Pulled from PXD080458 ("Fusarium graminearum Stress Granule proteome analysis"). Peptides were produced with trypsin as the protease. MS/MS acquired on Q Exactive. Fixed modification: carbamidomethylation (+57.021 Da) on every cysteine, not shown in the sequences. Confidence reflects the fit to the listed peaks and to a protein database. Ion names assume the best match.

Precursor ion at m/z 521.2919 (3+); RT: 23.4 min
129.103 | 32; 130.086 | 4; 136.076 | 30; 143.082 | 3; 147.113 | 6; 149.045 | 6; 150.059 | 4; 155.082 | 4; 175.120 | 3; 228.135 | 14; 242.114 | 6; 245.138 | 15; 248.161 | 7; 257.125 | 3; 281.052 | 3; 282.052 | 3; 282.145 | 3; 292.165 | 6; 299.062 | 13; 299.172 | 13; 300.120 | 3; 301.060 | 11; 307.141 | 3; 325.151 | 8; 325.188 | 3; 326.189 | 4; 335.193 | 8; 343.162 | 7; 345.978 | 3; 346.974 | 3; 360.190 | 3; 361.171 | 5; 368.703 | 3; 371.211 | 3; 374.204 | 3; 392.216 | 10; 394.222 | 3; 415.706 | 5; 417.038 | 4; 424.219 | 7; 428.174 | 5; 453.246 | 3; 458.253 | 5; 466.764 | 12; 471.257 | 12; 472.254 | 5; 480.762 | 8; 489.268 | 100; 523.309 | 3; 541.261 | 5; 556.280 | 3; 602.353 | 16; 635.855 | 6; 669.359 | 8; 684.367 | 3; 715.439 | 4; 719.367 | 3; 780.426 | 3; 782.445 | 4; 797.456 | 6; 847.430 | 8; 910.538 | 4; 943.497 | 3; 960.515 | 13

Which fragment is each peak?
489.268 is y5, 129.103 is y1-H2O, 136.076 is immonium Y, 602.353 is y6, 245.138 is y5^2, 960.515 is b8, 471.257 is y5-H2O, 392.216 is y4, 335.193 is y3, 847.430 is b7, 480.762 is b8^2, 343.162 is PGST internal, 424.219 is b7^2, 248.161 is y2, 292.165 is b2, 147.113 is y1, 242.114 is PGS internal, 635.855 is y12^2, 541.261 is PSDQL internal, 415.706 is b7-NH3^2, 472.254 is b8-NH3^2, 715.439 is y7, 155.082 is PG internal, 130.086 is y1-NH3, 719.367 is b6, 360.190 is b6^2, 943.497 is b8-NH3, 374.204 is y4-H2O, 300.120 is PSD internal

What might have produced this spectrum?
YKKPSDQLIPGSTK
Certainty: secure, 99%

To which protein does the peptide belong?
Tim44-like domain-containing protein (FUG_LOCUS251709, A0A2H3H7L6, Gibberella zeae), residues 234 to 247.

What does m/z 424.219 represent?
It is b7^2 at m/z 424.219: the first 7 residues (YKKPSDQ), charge 2+.